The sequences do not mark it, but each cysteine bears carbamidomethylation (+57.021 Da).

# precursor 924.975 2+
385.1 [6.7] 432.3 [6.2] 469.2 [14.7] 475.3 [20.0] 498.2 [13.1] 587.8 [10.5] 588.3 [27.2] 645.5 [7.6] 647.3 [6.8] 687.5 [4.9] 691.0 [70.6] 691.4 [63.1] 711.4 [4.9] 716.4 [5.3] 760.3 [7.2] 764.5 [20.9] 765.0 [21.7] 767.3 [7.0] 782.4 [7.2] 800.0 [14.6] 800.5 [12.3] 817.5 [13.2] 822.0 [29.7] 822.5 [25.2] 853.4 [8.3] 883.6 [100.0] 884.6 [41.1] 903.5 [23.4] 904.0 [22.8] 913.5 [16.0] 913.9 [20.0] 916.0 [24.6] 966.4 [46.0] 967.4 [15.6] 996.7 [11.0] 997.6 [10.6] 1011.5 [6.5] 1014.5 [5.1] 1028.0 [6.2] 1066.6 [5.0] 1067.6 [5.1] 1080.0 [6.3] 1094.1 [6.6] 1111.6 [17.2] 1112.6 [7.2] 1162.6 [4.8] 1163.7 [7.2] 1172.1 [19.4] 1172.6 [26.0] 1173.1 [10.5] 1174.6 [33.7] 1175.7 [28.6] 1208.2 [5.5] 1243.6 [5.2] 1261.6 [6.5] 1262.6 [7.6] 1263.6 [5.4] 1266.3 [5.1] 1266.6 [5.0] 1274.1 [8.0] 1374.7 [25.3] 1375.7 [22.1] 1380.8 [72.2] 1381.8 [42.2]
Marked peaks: 475.3 y5+, 588.3 y6+ +I, 687.5 y7+ +V, 883.6 y9+ +PV, 996.7 y10+ +I, 1111.6 y11+ +D, 1380.8 y14+ +PGD, 691.0 y14++, 764.5 y15++ +F, 822.0 y16++ +D, 469.2 b3+ +[+43.0058]-YDF, 853.4 b7+, 966.4 b8+ +I, 1162.6 b10+ +PV, 1261.6 b11+ +V, 1374.7 b12+ +I, 1243.6 b11-H2O+, 916.0 prec-H2O++, 884.6 y9+ isotope, 967.4 b8+ isotope, 1112.6 y11+ isotope, 1375.7 b12+ isotope, 1381.8 y14+ isotope
Possible sequences: {"[+43.0058]-YDFPGDDIPVVIGSALK": "90%"}
Species: Acidithiobacillus caldus
Measured neutral mass: 1847.935 Da
Residues the ladder does not order: P4-D6, P9-V10, G13-K17

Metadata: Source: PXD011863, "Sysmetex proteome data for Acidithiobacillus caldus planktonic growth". Source organism: Acidithiobacillus caldus. Cleavage enzyme: trypsin. Measurements were performed with LTQ Orbitrap Elite as the instrument. Fragments were measured at unit resolution, so match them within 0.5 m/z.